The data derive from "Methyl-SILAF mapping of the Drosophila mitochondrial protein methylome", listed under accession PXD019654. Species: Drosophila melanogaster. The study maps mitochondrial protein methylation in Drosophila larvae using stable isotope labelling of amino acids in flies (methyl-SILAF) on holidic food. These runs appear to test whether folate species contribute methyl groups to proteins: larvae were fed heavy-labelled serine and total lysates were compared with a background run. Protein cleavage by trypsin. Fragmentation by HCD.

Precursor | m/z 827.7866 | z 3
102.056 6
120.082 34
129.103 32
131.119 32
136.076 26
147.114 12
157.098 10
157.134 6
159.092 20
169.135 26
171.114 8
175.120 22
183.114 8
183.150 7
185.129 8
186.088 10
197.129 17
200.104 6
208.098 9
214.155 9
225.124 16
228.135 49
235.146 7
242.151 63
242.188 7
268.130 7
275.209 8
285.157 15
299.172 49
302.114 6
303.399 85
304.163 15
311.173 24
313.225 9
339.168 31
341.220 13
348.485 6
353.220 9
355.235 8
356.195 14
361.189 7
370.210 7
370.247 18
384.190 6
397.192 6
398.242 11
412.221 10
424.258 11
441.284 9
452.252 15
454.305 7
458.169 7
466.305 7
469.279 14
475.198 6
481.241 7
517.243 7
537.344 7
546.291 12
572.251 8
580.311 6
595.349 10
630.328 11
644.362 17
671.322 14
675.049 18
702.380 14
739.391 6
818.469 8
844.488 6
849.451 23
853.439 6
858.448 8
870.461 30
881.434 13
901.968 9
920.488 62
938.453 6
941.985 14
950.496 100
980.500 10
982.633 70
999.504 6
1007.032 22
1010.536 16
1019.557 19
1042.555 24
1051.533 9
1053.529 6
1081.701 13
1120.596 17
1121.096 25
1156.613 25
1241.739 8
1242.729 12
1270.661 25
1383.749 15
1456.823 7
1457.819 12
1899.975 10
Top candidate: IQGVALPSGFQLNHVAFGVLEER - secure
Modified residues: none | Molecular formula: C113H177N31O32 | Calculated monoisotopic mass: 2480.3176 Da | Bond coverage: 17 of 22 | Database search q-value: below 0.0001 | Source protein: Large ribosomal subunit protein mL39 (mRpL39, Q9VUJ0) | Taxon: Drosophila melanogaster | Observed mass: 2480.338 Da | Residues the ladder does not order: I1-Q2, G9-Q11, G18-V19, L20-E21
Ions assigned: {"E immonium": 102.056, "F immonium": 120.082, "y1": 175.120, "y3-H2O++": 208.098, "a2": 214.155, "b2-NH3": 225.124, "int. GVA": 228.135, "b2": 242.151, "int. QGV": 285.157, "b3": 299.172, "y2": 304.163, "int. GVAL": 341.220, "int. QLN": 356.195, "a4": 370.247, "b4": 398.242, "a5": 441.284, "b5-NH3": 452.252, "b5": 469.279, "int. PSGFQ": 517.243, "y4": 546.291, "int. PSGFQL": 630.328, "y6": 702.380, "y7": 849.451, "y15++": 858.448, "y16++": 901.968, "y8": 920.488, "y17-NH3++": 941.985, "y17++": 950.496, "y18++": 1007.032, "y9": 1019.557, "y19++": 1042.555, "y21++": 1120.596, "y21++ iso1": 1121.096, "y10": 1156.613, "y11": 1270.661, "y12": 1383.749, "y17": 1899.975}